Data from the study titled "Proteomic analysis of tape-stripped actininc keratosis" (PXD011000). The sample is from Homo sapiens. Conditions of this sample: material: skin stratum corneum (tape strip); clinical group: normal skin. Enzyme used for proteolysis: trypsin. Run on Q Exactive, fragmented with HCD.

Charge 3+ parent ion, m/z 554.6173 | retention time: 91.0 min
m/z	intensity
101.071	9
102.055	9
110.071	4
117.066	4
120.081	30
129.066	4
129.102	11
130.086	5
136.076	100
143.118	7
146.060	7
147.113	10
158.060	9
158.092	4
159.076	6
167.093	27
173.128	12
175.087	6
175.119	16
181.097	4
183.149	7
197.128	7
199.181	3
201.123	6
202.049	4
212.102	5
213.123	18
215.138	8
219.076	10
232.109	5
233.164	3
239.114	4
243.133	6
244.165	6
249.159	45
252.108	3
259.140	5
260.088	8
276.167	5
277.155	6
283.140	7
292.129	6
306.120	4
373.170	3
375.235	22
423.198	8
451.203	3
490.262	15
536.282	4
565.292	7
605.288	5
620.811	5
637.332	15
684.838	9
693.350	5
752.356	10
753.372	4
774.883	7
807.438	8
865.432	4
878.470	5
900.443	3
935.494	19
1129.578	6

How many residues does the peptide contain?
Length: 14 residues.

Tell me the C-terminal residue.
Arginine (R).

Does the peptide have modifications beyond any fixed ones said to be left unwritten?
Yes. Mods: carbamidomethylation on H5.

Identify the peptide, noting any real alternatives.
LYQQH[Carbamidomethyl]GAGLFDVTR
Match confidence: 0.90

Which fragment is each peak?
y1+ = 175.119, y2+ = 276.167, y3+ = 375.235, y4+ = 490.262, y5+ = 637.332, y7+ = 807.438, y8+ = 878.470, y9+ = 935.494, y10+ = 1129.578, y10++ = 565.292, y12++ = 693.350, y13++ = 774.883, b2+ = 277.155, y1-NH3+ = 158.092, y11-NH3++ = 620.811, b12-H2O++ = 684.838, a2+ = 249.159, internal-GA = 129.066, internal-VT-CO = 173.128, internal-VT = 201.123, internal-H[Carbamidomethyl]G = 252.108, internal-YQ = 292.129, internal-QQH[Carbamidomethyl] = 451.203, imm(Q) = 101.071, imm(H) = 110.071, imm(F) = 120.081, imm(Y) = 136.076

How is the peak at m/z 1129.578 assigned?
The ion y10+ gives the peak at m/z 1129.578; it corresponds to the last 10 residues (HGAGLFDVTR), charge 1+.

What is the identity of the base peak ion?
For m/z 136.076, the assignment is imm(Y): the immonium ion of tyrosine.

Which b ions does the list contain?
b2.